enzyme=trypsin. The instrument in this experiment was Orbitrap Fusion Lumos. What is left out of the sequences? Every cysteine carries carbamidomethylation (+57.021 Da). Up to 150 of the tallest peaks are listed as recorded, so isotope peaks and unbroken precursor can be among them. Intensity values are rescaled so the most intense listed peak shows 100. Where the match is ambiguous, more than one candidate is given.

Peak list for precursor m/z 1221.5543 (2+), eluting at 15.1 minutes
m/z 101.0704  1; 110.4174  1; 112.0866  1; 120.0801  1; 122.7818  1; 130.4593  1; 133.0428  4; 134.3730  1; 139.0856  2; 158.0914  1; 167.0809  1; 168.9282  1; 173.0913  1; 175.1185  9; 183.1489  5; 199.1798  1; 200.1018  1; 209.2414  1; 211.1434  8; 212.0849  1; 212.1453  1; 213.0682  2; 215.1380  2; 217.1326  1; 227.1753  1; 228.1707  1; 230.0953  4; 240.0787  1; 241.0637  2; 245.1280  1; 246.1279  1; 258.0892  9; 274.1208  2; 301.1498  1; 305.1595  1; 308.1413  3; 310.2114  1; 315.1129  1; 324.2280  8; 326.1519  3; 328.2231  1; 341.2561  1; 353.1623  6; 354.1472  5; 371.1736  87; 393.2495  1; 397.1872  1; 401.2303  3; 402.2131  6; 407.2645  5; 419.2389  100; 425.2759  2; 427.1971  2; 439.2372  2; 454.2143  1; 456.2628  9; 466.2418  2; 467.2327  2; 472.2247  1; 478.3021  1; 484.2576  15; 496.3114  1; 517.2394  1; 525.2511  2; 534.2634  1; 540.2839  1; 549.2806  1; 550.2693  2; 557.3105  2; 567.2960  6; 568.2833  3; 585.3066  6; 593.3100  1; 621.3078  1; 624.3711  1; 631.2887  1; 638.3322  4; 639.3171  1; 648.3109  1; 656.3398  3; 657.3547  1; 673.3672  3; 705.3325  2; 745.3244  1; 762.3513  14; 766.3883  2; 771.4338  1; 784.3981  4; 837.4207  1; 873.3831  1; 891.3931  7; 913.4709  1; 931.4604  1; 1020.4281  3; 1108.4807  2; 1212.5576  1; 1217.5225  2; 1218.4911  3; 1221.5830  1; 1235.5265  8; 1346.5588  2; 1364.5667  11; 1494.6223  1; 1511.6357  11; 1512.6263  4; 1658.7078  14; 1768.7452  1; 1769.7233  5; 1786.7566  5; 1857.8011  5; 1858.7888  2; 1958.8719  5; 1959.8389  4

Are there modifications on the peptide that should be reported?
No modifications to list.

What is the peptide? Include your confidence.
1) CPLLTAQFFEQSEEGGNDPFR [firm]

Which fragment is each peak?
101.0704 Q immonium, 112.0866 R-NH3 immonium, 120.0801 F immonium, 133.0428 a1, 158.0914 y1-NH3, 173.0913 internal TA, 175.1185 y1, 183.1489 internal PL-CO, 199.1798 internal LL-CO, 200.1018 internal AQ, 211.1434 internal PL, 212.1453 internal PL isotope, 215.1380 internal LT, 217.1326 internal PF-CO, 227.1753 internal LL, 230.0953 a2, 240.0787 b2-H2O, 245.1280 internal PF, 258.0892 b2, 301.1498 internal TAQ, 305.1595 y2-NH3, 310.2114 internal LLT-H2O, 324.2280 internal PLL, 328.2231 internal LLT, 353.1623 b3-H2O, 371.1736 b3, 401.2303 y3-H2O, 402.2131 y3-NH3, 419.2389 y3, 425.2759 internal PLLT, 456.2628 a4, 466.2418 b4-H2O, 484.2576 b4, 496.3114 internal PLLTA, 517.2394 y4-NH3, 534.2634 y4, 557.3105 a5, 567.2960 b5-H2O, 585.3066 b5, 624.3711 internal PLLTAQ, 631.2887 y5-NH3, 638.3322 b6-H2O, 648.3109 y5, 656.3398 b6, 705.3325 y6, 745.3244 y7-NH3, 762.3513 y7, 766.3883 b7-H2O, 784.3981 b7, 873.3831 y8-H2O, 891.3931 y8, 913.4709 b8-H2O, 931.4604 b8, 1020.4281 y9, 1212.5576 p-H2O 2+, 1217.5225 y11-H2O, 1218.4911 y11-NH3, 1235.5265 y11, 1346.5588 y12-H2O, 1364.5667 y12, 1494.6223 y13-NH3, 1511.6357 y13, 1512.6263 y13 isotope, 1658.7078 y14, 1768.7452 y15-H2O, 1769.7233 y15-NH3, 1786.7566 y15, 1857.8011 y16, 1858.7888 y16 isotope, 1958.8719 y17

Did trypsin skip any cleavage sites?
Zero.

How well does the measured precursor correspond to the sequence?
Against the calculated m/z of 1221.5552, the error is -0.7 ppm.